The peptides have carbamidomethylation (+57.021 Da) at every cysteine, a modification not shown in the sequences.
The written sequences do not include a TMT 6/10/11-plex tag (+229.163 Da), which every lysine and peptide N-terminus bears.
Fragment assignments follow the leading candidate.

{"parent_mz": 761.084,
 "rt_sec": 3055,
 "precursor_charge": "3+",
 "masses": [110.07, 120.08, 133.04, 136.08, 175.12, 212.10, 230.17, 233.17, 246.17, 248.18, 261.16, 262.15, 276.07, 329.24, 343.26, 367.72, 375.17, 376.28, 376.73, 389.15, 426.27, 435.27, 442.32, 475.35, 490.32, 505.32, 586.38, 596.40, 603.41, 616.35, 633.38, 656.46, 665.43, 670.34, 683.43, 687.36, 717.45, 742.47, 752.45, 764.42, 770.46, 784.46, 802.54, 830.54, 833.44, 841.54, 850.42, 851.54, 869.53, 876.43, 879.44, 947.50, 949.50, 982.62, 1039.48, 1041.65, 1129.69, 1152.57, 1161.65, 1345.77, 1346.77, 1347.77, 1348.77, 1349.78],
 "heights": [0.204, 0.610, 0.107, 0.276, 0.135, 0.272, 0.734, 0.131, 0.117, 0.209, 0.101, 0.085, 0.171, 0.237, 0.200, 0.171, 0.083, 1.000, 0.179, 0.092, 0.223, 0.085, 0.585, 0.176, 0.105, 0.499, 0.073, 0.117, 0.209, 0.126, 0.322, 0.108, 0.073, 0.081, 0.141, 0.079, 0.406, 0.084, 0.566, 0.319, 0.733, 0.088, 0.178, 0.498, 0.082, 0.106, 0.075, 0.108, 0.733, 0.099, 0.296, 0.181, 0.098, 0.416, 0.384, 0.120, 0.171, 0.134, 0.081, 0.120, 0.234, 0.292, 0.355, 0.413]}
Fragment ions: y1 (376.28); y2 (505.32); y3 (633.38); y4 (764.42); y5 (879.44); y6 (1039.48); y7 (1152.57); b1 (329.24); b2 (442.32); b4 (596.40); b5 (683.43); b6 (770.46); b7 (869.53); b8 (982.62); b9 (1129.69); y3-17 (616.35); b5-18 (665.43); b6-18 (752.45); a6 (742.47); a7 (841.54); int. LF-28 (233.17); int. LF (261.16); int. CD (276.07); int. LCD (389.15); immonium F (120.08); immonium C(cam) (133.04); cleaved tag (230.17)
Match: VLPGSSVLFLCDMQEK [near certain, 99%]
Molecular formula: C96[13C]8H171N21[15N]2O29S2
Bonds covered: 14 of 15
Observed mass: 2280.230 Da

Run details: This sample is of Homo sapiens origin. Recorded for this sample: run type: fraction series; material: synovial tissue; mixed groups: rheumatoid arthritis pools and osteoarthritis pools; extract: high pH reversed-phase peptide fraction. Digestion protease: trypsin. Which instrument and fragmentation? Q Exactive and HCD.